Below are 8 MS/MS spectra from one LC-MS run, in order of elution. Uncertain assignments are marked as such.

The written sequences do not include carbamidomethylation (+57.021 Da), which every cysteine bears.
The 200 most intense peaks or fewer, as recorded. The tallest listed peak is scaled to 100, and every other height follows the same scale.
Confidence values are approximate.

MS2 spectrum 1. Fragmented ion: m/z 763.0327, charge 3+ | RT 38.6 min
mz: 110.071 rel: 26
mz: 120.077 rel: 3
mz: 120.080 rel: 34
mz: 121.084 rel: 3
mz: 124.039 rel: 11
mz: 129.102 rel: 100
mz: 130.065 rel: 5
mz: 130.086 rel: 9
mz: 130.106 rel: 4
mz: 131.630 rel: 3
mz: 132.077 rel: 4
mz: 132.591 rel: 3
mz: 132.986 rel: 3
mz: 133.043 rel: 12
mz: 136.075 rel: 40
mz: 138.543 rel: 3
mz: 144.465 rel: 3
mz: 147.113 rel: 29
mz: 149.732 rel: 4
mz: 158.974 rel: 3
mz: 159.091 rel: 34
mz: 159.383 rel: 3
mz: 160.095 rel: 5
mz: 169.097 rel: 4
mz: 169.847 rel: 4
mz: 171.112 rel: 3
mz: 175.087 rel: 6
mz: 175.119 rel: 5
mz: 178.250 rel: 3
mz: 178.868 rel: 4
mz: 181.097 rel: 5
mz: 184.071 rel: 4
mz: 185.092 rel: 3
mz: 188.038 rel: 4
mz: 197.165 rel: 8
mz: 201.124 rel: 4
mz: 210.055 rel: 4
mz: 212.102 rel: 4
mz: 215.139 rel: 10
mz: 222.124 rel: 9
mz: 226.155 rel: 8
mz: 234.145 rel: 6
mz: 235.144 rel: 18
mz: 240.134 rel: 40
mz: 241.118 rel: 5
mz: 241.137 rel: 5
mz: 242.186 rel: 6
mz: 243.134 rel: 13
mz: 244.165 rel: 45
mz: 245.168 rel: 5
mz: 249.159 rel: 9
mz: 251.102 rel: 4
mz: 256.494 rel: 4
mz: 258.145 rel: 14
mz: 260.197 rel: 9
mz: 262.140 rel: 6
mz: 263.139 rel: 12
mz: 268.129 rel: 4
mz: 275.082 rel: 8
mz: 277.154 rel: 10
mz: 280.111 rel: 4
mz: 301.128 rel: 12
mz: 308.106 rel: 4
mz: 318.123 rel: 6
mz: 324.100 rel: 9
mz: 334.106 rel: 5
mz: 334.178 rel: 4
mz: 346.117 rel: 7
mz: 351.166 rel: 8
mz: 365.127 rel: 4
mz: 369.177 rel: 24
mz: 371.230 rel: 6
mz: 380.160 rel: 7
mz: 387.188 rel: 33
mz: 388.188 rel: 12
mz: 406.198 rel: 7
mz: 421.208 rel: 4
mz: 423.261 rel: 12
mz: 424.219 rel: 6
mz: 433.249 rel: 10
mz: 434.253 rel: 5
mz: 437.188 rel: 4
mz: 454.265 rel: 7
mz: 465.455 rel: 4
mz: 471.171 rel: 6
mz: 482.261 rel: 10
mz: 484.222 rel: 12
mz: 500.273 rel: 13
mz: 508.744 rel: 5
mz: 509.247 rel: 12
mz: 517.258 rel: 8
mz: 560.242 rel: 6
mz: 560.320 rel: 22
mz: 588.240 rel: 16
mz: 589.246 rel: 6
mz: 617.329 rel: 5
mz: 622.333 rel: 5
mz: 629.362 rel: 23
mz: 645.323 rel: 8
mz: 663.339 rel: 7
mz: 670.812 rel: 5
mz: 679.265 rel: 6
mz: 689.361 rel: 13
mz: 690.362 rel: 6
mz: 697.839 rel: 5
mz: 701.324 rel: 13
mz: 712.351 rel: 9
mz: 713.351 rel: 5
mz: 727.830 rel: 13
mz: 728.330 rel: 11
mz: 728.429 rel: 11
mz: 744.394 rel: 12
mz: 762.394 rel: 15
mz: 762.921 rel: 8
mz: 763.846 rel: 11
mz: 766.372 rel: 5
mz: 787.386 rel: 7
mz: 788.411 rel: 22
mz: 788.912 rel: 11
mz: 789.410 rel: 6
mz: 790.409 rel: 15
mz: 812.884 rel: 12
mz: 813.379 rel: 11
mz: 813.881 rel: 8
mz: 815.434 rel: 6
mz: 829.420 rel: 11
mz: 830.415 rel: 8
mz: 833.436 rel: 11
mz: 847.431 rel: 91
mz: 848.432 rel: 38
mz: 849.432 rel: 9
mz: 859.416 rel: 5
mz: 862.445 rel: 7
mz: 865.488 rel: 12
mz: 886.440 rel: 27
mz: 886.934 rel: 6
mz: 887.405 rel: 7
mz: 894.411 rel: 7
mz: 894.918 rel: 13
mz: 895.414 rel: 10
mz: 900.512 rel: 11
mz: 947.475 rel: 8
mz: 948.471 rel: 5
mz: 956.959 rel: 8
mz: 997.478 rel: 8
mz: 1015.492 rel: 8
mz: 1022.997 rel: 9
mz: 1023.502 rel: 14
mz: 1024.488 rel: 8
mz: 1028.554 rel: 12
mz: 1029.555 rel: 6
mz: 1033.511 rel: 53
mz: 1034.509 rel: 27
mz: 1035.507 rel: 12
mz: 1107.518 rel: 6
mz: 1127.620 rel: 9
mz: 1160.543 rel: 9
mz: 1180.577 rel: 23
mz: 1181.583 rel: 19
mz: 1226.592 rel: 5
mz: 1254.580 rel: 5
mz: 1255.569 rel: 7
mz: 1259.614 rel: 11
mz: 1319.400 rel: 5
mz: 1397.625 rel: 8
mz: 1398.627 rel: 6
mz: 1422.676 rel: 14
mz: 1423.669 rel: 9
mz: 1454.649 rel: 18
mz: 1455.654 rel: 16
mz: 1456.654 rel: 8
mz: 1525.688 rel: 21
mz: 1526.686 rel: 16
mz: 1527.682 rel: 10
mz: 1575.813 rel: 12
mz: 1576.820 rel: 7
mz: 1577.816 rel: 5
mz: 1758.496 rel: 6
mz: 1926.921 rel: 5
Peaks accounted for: y1 +K (147.11), y2 +I (260.20), y3 +Y (423.26), y4 +H (560.32), y5 +E (689.36), y6 +T (790.41), y7 +G (847.43), y7 2+ (424.22), y8 +W (1033.51), y8 2+ (517.26), y9 +F (1180.58), y10 2+ +C (670.81), y11 +G (1397.63), y12 +G (1454.65), y12 2+ (727.83), y13 +A (1525.69), y14 2+ +V (812.88), y15 2+ +Y (894.41), b2 +EK (258.15), b3 +E (387.19), b4 +I (500.27), b5 +Y (663.34), b7 +VA (833.44), b9 +GG (947.48), b10 +C (1107.52), b11 +F (1254.58), y1-H2O (129.10), y1-NH3 (130.09), y7-H2O (829.42), y8-NH3 2+ (508.74), b2-H2O (240.13), b2-NH3 (241.12), b3-H2O (369.18), b3-H2O 2+ (185.09), b4-H2O (482.26), b5-H2O (645.32), b6-H2O (744.39), b7-H2O (815.43), a11 (1226.59), internal VA (171.11), internal EI-CO (215.14), internal YV-CO (235.14), internal EI (243.13), internal IY-CO (249.16), internal YV (263.14), internal GGC (275.08), internal IY (277.15), internal CF-CO (280.11), internal HY (301.13), internal CF (308.11), internal YVA (334.18), internal AGGC (346.12), internal GCF (365.13), internal KEI (371.23), internal EIY-H2O (388.19), internal EIY (406.20), immonium H (110.07), immonium F (120.08), immonium C(cam) (133.04), immonium Y (136.08), immonium W (159.09), immonium F isotope (121.08), y1-H2O isotope (130.11), immonium W isotope (160.10), b2-H2O isotope (241.14), y5 isotope (690.36), y12 2+ isotope (728.33), y14 2+ isotope (813.38), y14 2+ 2nd isotope (813.88), y7 isotope (848.43), y7 2nd isotope (849.43), y15 2+ isotope (894.92), y15 2+ 2nd isotope (895.41), b9 isotope (948.47), y8 isotope (1034.51), y8 2nd isotope (1035.51), y9 isotope (1181.58), y11 isotope (1398.63), y12 isotope (1455.65), y12 2nd isotope (1456.65), y13 isotope (1526.69), y13 2nd isotope (1527.68)
Peptide candidates:
1) EKEIYVAGGCFWGTEHYIK	confident
Formula: C106H151N25O30S
Calculated mass: 2286.0779 Da
Precursor neutral mass: 2286.076 Da
Residues the ladder does not order: E1-K2
Probably mixed in: KIYCFPTSYVYHVGGGTLPK, charge 3, m/z 763.06; its peaks: b2 (242.19), y2 (244.17), y7 (629.36), b5 (712.35), y8 (728.43), y9 (865.49), b8 (997.48), y10 (1028.55), y11 (1127.62), b9 (1160.54), b10 (1259.61), b11 (1422.68), y15 (1575.81)

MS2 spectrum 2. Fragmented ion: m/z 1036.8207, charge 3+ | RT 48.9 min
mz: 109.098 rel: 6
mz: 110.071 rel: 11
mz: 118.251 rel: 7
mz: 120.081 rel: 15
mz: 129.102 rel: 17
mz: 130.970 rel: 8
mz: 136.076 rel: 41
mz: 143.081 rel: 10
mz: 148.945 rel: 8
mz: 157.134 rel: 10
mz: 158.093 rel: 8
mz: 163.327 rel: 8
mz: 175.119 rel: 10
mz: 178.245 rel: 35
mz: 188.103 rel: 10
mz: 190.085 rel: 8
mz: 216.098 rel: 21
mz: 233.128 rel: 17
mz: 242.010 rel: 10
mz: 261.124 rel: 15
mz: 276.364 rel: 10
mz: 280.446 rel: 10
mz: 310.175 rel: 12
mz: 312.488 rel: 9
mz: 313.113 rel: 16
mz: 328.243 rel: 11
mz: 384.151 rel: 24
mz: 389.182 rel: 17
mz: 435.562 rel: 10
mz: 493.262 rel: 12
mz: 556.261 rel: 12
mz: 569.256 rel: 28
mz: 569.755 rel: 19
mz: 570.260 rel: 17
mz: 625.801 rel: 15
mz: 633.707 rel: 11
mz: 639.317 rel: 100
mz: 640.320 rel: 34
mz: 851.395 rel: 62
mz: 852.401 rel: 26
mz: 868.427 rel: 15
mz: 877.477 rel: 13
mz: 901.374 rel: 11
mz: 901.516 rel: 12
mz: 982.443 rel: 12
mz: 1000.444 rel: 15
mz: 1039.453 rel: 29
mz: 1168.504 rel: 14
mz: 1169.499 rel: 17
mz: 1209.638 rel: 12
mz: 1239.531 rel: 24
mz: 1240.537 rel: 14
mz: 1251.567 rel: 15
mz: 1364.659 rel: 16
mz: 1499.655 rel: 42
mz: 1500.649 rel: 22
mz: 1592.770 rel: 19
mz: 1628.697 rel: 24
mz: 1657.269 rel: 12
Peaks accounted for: y2 +YK (310.18), y5 +PTM (639.32), y7 +PD (851.40), y8 +M (982.44), y9 +G (1039.45), y10 +E (1168.50), y11 +A (1239.53), y13 +PY (1499.66), y14 +E (1628.70), b2 +QS (216.10), y1-H2O (129.10), b4-NH3 (313.11), b5-NH3 (384.15), b10-H2O (901.37), b11-H2O (1000.44), b12-H2O 2+ (569.26), b13-NH3 (1251.57), b13-H2O 2+ (625.80), b14-NH3 (1364.66), b16-NH3 (1592.77), a2 (188.10), internal PY-CO (233.13), internal PY (261.12), immonium H (110.07), immonium F (120.08), immonium Y (136.08), b12-H2O 2+ isotope (569.76), b12-H2O 2+ 2nd isotope (570.26), y5 isotope (640.32), y7 isotope (852.40), y10 isotope (1169.50), y11 isotope (1240.54), y13 isotope (1500.65)
Peptide candidates:
1) QSGGAGQFGEVHLIVEPYAEGMPDPTMYK	fairly confident
Formula: C138H206N34O44S2
Calculated mass: 3107.4369 Da
Precursor neutral mass: 3107.440 Da
Residues the ladder does not order: Q1-S2, G3-V15, P17-Y18, P23-D24, P25-M27, Y28-K29

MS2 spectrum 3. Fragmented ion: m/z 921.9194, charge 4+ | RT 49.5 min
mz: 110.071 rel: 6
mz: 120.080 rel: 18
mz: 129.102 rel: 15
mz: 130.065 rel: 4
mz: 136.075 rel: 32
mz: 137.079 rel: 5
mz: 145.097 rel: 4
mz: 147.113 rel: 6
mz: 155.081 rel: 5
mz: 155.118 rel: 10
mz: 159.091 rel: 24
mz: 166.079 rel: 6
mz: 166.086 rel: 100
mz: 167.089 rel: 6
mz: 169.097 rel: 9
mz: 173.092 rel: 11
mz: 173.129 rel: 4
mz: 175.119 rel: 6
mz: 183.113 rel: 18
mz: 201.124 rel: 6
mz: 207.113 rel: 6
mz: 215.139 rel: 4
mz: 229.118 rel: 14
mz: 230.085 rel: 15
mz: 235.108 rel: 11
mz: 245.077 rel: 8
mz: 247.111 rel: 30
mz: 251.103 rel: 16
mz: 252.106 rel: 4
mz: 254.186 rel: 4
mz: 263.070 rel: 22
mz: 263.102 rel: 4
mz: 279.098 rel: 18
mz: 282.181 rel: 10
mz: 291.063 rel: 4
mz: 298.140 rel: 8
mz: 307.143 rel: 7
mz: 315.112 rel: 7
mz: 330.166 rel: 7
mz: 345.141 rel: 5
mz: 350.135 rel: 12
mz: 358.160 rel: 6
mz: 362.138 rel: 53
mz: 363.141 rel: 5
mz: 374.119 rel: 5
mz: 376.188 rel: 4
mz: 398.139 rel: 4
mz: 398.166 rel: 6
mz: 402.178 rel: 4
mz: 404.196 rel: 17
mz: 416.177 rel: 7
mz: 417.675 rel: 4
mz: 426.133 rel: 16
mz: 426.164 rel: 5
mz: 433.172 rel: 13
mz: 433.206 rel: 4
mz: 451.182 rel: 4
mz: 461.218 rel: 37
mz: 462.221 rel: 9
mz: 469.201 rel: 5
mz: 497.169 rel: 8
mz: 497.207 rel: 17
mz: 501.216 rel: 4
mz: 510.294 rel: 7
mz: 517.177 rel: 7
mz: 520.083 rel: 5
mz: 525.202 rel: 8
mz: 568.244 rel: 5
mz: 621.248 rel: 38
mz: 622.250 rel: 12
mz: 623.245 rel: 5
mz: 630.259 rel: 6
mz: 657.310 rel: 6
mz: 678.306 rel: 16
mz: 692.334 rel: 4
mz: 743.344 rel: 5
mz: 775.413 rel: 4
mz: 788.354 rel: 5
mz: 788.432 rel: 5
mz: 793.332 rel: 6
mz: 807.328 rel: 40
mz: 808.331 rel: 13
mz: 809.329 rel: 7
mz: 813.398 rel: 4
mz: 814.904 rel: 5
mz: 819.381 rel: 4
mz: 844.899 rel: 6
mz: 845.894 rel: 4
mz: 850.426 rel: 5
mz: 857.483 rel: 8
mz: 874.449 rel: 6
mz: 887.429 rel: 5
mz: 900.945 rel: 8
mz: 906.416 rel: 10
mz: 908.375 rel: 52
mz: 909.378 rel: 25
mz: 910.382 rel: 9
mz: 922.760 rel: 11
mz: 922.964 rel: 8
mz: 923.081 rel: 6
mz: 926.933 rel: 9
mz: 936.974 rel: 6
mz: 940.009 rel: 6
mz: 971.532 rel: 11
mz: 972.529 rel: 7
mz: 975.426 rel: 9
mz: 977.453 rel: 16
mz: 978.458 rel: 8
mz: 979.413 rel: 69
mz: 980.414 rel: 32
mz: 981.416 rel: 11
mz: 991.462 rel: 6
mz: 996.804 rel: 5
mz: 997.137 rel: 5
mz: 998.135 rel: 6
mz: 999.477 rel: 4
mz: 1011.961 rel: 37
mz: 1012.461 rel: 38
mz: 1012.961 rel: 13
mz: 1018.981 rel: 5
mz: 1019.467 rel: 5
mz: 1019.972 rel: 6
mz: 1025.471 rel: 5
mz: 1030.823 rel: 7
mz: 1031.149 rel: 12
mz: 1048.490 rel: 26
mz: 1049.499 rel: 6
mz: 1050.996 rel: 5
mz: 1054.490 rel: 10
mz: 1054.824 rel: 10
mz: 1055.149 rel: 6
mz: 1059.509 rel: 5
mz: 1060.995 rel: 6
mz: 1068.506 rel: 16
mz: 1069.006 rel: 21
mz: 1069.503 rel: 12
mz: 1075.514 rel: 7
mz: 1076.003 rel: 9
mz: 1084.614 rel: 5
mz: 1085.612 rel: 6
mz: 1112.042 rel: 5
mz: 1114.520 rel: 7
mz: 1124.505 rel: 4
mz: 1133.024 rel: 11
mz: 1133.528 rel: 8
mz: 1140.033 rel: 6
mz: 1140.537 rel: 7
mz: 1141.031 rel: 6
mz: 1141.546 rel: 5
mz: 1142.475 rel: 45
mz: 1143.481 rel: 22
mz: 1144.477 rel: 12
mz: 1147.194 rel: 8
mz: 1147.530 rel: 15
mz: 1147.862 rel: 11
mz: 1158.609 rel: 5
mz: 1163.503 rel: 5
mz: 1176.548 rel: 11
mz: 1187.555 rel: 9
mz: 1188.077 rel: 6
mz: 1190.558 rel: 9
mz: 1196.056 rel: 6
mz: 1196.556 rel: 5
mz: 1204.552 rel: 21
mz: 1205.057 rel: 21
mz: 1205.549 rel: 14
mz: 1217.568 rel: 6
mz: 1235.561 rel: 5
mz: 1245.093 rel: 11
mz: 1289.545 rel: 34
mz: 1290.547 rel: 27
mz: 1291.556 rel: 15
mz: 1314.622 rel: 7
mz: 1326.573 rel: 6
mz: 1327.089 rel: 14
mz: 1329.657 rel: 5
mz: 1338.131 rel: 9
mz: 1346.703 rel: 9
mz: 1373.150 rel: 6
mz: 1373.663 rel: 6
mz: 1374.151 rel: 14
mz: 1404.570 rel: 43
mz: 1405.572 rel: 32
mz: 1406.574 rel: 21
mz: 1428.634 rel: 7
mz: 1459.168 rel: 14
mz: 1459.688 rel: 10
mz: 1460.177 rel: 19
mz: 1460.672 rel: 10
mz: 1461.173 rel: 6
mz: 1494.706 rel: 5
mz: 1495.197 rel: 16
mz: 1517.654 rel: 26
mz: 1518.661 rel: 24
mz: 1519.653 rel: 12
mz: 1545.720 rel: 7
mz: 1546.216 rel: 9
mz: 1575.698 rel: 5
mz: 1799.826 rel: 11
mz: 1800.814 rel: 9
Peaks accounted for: y1 +K (147.11), y2 +C (307.14), y3 +P (404.20), y4 +G (461.22), y5 +C (621.25), y6 +W (807.33), y7 +T (908.38), y8 +A (979.41), y9 +Y (1142.48), y10 +F (1289.55), y11 +D (1404.57), y12 +I (1517.65), y23 2+ (1373.15), y25 2+ +GD (1459.17), y26 2+ +A (1494.71), y26 3+ (996.80), b2 +VM(+15.99) (247.11), b3 +D (362.14), b4 +Y (525.20), y1-H2O (129.10), b2-CH4SO (183.11), b3-CH4SO (298.14), b20-H2O 2+ (1075.51), a4 (497.21), internal AT-CO (145.10), internal GP (155.08), internal PA (169.10), internal AT (173.09), internal ID-CO (201.12), internal YA-CO (207.11), internal ID (229.12), internal YA (235.11), internal DY-CO (251.10), internal M(+15.99)D (263.07), internal DF (263.10), internal DY (279.10), internal PAI (282.18), internal CGP (315.11), internal TAGD (345.14), internal DYA (350.14), internal IDF (376.19), internal M(+15.99)DY (426.13), internal DFY (426.16), internal DYAT (451.18), internal M(+15.99)DYA (497.17), internal PAIID (510.29), immonium F (120.08), immonium Y (136.08), immonium W (159.09), immonium Y isotope (137.08), internal DY-CO isotope (252.11), b3 isotope (363.14), y4 isotope (462.22), y5 isotope (622.25), y6 isotope (808.33), y6 2nd isotope (809.33), y7 isotope (909.38), y7 2nd isotope (910.38), y8 isotope (980.41), y8 2nd isotope (981.42), y26 3+ isotope (997.14), y9 isotope (1143.48), y9 2nd isotope (1144.48), y10 isotope (1290.55), y10 2nd isotope (1291.56), y23 2+ isotope (1373.66), y11 isotope (1405.57), y11 2nd isotope (1406.57), y26 2+ isotope (1495.20), y12 isotope (1518.66), y12 2nd isotope (1519.65)
Peptide candidates:
1) VM(+15.99)DYATAGDAWNFKGDKPAIIDFYATWCGPCK	confident
Formula: C167H238N40O49S3
Calculated mass: 3683.6523 Da
Precursor neutral mass: 3683.648 Da
Residues the ladder does not order: V1-M2, A5-T6, G8-D9, A10-I20

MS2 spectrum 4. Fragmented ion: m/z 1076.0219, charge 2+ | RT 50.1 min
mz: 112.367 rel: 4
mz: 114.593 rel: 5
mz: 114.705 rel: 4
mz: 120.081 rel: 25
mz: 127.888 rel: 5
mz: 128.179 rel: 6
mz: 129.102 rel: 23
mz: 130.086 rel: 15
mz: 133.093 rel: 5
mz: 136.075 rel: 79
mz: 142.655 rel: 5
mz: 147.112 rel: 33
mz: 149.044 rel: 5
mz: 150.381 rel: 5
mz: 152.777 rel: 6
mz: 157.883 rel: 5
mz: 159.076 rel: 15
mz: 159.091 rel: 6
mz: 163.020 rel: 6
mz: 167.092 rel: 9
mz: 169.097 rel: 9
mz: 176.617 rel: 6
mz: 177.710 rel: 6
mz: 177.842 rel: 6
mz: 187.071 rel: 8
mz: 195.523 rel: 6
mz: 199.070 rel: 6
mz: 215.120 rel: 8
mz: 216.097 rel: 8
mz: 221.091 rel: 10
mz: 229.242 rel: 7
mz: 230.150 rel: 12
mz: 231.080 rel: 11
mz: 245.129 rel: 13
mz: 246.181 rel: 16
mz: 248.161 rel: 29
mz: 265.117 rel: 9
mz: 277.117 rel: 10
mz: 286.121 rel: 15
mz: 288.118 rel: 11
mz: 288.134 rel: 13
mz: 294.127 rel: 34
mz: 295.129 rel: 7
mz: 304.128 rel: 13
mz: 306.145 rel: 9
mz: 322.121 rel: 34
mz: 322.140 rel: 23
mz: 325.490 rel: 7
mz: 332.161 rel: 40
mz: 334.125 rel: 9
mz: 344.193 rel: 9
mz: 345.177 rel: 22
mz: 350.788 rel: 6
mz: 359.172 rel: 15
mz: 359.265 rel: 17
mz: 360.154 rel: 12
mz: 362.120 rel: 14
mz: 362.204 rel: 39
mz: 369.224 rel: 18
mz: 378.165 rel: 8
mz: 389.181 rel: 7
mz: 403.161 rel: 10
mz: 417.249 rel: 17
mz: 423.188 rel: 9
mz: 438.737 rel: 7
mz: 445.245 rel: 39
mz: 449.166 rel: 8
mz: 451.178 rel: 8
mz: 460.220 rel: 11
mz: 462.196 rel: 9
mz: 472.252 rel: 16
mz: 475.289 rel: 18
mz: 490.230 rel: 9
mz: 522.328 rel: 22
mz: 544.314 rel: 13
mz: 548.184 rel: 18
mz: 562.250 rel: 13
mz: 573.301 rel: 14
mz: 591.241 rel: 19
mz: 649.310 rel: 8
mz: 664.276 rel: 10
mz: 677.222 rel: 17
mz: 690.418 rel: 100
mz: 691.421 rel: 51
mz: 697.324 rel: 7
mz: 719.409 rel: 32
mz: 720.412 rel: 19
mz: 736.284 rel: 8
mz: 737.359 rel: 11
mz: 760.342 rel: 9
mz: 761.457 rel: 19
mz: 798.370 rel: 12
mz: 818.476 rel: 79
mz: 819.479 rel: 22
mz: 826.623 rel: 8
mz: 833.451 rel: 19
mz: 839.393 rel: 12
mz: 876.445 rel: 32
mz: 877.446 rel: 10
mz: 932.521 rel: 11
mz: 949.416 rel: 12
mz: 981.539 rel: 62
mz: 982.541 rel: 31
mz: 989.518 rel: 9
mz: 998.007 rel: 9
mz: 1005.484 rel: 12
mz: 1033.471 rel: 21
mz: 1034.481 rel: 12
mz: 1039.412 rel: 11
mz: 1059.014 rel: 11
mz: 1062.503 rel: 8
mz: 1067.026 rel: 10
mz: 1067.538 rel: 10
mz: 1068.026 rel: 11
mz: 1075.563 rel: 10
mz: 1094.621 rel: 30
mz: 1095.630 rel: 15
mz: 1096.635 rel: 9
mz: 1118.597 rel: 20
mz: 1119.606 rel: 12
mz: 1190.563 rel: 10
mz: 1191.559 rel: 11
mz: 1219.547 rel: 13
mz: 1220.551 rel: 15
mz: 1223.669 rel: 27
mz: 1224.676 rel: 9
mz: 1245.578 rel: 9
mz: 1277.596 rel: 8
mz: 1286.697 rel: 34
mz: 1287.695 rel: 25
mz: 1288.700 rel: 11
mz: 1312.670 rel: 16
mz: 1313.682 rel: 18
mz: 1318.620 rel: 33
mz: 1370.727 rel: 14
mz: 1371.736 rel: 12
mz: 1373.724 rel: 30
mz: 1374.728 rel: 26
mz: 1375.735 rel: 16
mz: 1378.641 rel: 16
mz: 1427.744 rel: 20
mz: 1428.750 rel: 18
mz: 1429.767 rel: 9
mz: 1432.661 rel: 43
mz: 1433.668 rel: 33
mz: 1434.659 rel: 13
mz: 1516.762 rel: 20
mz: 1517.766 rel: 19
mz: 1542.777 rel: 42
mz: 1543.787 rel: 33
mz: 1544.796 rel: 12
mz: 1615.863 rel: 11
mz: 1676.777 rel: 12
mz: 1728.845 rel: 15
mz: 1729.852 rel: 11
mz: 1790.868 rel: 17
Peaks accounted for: y1 +K (147.11), y2 +V (246.18), y3 +I (359.27), y4 +Y (522.33), y6 +PA (690.42), y7 +A (761.46), y8 +G (818.48), y9 +Y (981.54), y10 +L (1094.62), y11 +E (1223.67), y12 +F (1370.73), y13 +G (1427.74), y14 +D (1542.78), y16 +GE (1728.85), b2 +TG (159.08), b3 +Y (322.14), b4 +T (423.19), y1-H2O (129.10), y1-NH3 (130.09), b3-H2O (304.13), b5-H2O (462.20), b6-H2O (591.24), internal TGE (288.12), internal PAY (332.16), internal YGAP (389.18), internal PAYI (445.25), internal EDGF (449.17), internal YTGE (451.18), internal PAYIV (544.31), immonium F (120.08), immonium Y (136.08), y6 isotope (691.42), y8 isotope (819.48), y9 isotope (982.54), y10 isotope (1095.63), y10 2nd isotope (1096.64), y11 isotope (1224.68), y12 isotope (1371.74), y13 isotope (1428.75), y14 isotope (1543.79), y14 2nd isotope (1544.80), y16 isotope (1729.85)
Peptide candidates:
1) TGYTGEDGFELYGAPAYIVK	fairly confident
Formula: C100H143N21O32
Calculated mass: 2150.0208 Da
Precursor neutral mass: 2150.029 Da
Residues the ladder does not order: T1-G2, G5-E6, P15-A16

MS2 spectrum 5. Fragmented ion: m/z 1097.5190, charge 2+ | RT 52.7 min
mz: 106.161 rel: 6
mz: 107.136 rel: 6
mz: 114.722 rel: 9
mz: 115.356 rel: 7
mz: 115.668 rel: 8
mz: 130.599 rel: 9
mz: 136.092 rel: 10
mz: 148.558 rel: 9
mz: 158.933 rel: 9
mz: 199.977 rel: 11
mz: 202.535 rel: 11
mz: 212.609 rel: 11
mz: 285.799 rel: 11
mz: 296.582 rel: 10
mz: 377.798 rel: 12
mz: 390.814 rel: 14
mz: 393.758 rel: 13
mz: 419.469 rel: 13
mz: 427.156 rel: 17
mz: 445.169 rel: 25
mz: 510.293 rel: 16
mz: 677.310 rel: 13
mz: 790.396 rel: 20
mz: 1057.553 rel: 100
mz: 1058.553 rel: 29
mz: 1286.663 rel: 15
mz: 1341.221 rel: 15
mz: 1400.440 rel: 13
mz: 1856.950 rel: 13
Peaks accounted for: y7 (677.31), y8 +I (790.40), y11 +PGI (1057.55), b4 (445.17), b4-H2O (427.16), internal PGIIE (510.29), y11 isotope (1058.55)
Peptide candidates:
1) DNQSFVM(+15.99)ADIPGIIEGASEGK	tentative
Precursor neutral mass: 2193.023 Da

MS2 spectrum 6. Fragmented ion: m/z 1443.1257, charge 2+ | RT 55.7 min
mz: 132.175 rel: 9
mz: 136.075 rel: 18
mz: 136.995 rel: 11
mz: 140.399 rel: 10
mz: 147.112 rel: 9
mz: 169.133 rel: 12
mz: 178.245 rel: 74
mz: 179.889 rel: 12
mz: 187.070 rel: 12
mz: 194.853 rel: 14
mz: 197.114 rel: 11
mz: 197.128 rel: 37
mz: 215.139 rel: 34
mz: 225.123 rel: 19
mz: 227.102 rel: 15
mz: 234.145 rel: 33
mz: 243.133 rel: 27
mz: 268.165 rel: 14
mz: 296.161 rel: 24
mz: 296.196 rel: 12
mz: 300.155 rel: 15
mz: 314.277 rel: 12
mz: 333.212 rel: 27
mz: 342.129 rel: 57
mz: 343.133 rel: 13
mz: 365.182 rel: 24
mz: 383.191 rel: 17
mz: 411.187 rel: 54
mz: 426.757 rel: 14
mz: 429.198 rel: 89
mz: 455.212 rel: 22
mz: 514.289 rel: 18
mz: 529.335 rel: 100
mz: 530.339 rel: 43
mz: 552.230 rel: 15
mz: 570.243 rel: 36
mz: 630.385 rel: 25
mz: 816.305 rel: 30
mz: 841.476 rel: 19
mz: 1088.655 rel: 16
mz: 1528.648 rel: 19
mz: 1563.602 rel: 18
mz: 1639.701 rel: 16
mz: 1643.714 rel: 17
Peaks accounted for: y1 +K (147.11), y2 +S (234.15), y3 +V (333.21), y5 +PV (529.34), y6 +T (630.39), y13 (1528.65), y14 +D (1643.71), b2 +EI (243.13), b4 +AD (429.20), y8-CH4SO (841.48), b2-H2O (225.12), b3-H2O (296.16), b4-H2O (411.19), a2 (215.14), internal PV-CO (169.13), internal AD (187.07), internal PV (197.13), internal PE (227.10), internal PVV (296.20), internal IAD (300.16), internal PED (342.13), internal DIPE (455.21), internal PEDID (570.24), internal PED isotope (343.13), y5 isotope (530.34)
Peptide candidates:
1) EIADIPEDIDMDFDDMDM(+15.99)QTPVVSK	tentative
2) EIADIPEDIDMDFDDM(+15.99)DMQTPVVSK	tentative
Precursor neutral mass: 2884.237 Da

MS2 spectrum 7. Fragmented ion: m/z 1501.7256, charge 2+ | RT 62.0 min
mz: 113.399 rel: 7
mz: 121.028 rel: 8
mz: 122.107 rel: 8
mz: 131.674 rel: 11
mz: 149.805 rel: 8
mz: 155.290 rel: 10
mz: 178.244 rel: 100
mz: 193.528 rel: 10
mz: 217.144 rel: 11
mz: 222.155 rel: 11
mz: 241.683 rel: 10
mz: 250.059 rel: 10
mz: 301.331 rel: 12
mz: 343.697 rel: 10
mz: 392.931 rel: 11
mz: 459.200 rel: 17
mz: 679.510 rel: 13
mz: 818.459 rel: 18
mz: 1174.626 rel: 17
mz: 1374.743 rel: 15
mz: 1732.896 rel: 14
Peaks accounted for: y7 (818.46), y10 +QEV (1174.63), y12 +TV (1374.74), y15 +EQT (1732.90), b4 (459.20)
Peptide candidates:
1) MNNVFVYCEIEQTTVQEVSQELLTK	tentative
Precursor neutral mass: 3001.437 Da

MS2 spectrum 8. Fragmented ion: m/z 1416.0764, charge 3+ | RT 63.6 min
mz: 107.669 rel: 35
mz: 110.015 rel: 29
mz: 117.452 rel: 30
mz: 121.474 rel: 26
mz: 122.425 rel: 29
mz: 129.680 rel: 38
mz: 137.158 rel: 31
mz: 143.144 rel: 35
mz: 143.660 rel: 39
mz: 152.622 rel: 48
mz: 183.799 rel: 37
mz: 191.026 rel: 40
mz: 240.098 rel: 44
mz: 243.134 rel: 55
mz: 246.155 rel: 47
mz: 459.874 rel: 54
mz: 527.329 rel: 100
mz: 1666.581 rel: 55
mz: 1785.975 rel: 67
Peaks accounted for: y2 +AR (246.16), y5 +PAL (527.33), b2 +EI (243.13)
Peptide candidates:
1) EIEQNPDVIIFIDEIHTLIGAGSTPGSM(+15.99)DAANILKPALAR	tentative
Precursor neutral mass: 4245.207 Da

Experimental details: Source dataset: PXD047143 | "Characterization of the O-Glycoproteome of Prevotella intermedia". Organism(s): Prevotella intermedia ATCC 25611 = DSM 20706. Sample details: strain: ATCC 25611. Proteolysis: trypsin. Acquired on Orbitrap Fusion Lumos.